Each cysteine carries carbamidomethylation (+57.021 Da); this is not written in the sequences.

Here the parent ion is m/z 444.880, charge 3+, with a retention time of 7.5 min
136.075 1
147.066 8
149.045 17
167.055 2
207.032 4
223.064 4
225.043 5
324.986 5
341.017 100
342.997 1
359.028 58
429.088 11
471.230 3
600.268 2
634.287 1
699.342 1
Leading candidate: RDQAYVCHQR (high, 90%)
PTMs: only the fixed ones
Molecular formula: C54H85N21O17S
Theoretical neutral mass: 1331.6153 Da
Share of listed intensity explained: 4%
Bonds covered: 3 of 9
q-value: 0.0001
Source protein: Glutamine--tRNA ligase (QARS1, Q3MHH4)
Position in protein: 352-361
Neutral mass: 1331.618 Da
Peak annotations:
Imm-Y: 136.075
b4: 471.230
y4: 600.268
b5: 634.287
y5: 699.342

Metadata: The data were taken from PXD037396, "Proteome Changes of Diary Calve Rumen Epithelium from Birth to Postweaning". Organism of origin: Bos taurus. The sample: strain: Holstein; material: rumen epithelium. The proteins underwent trypsin digestion. Tandem mass spectra were obtained on Q Exactive HF by means of HCD fragmentation.